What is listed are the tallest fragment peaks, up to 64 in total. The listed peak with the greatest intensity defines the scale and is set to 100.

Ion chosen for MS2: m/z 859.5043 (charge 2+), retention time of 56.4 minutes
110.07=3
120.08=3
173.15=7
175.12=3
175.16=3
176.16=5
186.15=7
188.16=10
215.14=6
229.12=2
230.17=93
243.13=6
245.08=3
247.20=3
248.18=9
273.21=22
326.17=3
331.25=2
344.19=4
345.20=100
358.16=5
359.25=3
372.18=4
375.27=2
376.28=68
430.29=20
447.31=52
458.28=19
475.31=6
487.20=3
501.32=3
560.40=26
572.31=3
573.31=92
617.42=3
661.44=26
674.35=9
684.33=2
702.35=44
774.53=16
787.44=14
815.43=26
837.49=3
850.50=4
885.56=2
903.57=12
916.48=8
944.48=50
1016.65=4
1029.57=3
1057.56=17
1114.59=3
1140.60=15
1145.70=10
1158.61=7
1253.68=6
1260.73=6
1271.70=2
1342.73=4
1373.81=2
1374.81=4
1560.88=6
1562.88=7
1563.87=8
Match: no peptide assigned
Neutral mass: 1716.994 Da

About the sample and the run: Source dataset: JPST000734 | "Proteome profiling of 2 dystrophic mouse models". The sample under study is from Mus musculus. The sample: strain: C57BL/6 background; material: tibialis anterior muscle; health: mixed: healthy and Duchenne muscular dystrophy models; time: 80 weeks of age; multiplexed genotypes: wild type, mdx, mdx52 (3 mice each); fraction: IEF fraction 16. The protease used was trypsin. Instrument: Q Exactive; fragmentation: HCD.